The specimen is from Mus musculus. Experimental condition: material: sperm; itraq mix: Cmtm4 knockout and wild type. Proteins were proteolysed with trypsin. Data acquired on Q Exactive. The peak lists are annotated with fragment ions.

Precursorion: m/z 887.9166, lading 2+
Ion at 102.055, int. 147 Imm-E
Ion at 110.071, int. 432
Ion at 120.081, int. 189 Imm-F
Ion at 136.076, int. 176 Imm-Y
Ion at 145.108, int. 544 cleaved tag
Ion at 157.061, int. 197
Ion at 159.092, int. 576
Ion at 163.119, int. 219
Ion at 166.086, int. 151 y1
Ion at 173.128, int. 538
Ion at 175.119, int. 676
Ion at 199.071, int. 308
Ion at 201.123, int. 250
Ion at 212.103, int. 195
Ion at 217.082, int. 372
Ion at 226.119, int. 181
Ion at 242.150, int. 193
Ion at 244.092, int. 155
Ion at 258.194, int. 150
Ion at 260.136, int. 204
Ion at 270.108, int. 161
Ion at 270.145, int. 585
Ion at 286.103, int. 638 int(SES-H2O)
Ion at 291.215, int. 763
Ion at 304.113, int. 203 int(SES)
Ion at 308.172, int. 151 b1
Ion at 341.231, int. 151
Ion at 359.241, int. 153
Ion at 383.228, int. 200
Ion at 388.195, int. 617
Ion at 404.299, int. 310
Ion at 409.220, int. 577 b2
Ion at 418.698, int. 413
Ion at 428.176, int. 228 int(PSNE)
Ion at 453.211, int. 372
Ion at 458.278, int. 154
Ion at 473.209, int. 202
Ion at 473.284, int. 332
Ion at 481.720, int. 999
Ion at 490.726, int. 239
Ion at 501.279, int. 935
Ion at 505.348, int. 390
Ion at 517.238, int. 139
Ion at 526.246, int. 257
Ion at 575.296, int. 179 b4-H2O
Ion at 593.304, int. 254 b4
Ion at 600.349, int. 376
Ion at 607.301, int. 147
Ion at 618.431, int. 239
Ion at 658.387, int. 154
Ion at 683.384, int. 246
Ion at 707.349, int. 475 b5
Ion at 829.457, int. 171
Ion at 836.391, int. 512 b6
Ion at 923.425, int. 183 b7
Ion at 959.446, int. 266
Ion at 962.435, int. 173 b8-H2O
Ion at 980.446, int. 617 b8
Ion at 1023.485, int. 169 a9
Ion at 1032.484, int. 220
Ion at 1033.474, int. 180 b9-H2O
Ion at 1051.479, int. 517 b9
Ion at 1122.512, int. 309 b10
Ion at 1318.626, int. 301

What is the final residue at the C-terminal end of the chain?
Phenylalanine, i.e. F.

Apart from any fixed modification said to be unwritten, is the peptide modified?
Yes, the following: an iTRAQ 4-plex tag on the N-terminus.

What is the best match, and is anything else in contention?
1. [iTRAQ4plex]-YTPSNESGAAASESLF	0.99